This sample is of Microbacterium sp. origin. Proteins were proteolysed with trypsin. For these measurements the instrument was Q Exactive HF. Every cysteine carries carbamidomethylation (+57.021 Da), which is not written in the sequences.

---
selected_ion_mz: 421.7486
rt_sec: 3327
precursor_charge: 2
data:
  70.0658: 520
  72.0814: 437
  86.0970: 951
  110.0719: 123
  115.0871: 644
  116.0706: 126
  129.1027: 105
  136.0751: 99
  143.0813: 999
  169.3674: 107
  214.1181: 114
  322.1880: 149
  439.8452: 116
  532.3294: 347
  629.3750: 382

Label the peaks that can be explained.
y1+ +P = 116.07, y4+ +FRL = 532.33, y5+ +P = 629.38, b2+ +AA = 143.08, b3+ +A = 214.12, a2+ = 115.09, imm(P) = 70.07, imm(L/I) = 86.10

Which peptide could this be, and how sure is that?
AAAPFRLP
Estimated confidence: 0.99

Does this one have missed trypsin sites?
It contains 1, located after R6.